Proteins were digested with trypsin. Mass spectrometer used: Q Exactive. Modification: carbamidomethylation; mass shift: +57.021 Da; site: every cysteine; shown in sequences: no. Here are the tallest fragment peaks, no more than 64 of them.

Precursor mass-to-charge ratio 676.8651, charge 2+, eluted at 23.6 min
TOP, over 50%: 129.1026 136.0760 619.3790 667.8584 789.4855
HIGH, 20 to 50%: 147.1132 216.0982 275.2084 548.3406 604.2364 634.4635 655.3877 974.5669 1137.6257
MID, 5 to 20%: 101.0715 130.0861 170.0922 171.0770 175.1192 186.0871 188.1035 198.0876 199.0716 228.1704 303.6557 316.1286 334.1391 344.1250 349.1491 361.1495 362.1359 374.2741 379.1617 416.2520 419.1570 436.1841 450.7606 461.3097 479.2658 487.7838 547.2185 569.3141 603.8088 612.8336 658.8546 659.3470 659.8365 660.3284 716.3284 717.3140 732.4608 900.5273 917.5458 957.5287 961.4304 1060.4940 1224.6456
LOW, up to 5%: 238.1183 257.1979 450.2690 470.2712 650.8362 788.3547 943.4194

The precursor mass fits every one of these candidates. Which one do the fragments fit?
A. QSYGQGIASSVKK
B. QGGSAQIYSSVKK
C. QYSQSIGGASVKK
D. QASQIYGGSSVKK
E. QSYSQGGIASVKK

A, sequence QSYGQGIASSVKK.

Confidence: 99%
Fragment ions: 101.0715 is a1, 129.1026 is y1-H2O, 130.0861 is y1-NH3, 136.0760 is imm. Y, 147.1132 is y1, 186.0871 is int(GQ), 188.1035 is a2, 198.0876 is b2-H2O, 199.0716 is b2-NH3, 216.0982 is b2, 228.1704 is int(VK), 257.1979 is y2-H2O, 275.2084 is y2, 349.1491 is int(YGQ), 361.1495 is b3-H2O, 362.1359 is b3-NH3, 374.2741 is y3, 379.1617 is b3, 419.1570 is b4-NH3, 436.1841 is b4, 450.2690 is y9-H2O^2+, 450.7606 is y9-NH3^2+, 461.3097 is y4, 479.2658 is y10-NH3^2+, 487.7838 is y10^2+, 547.2185 is b5-NH3, 548.3406 is y5, 569.3141 is y11^2+, 603.8088 is b12^2+, 604.2364 is b6-NH3, 612.8336 is y12^2+, 619.3790 is y6, 667.8584 is parent-H2O^2+, 716.3284 is b7-H2O, 717.3140 is b7-NH3, 732.4608 is y7, 788.3547 is b8-NH3, 789.4855 is y8, 900.5273 is y9-NH3, 917.5458 is y9, 957.5287 is y10-NH3, 961.4304 is b10-H2O, 974.5669 is y10, 1060.4940 is b11-H2O, 1137.6257 is y11, 1224.6456 is y12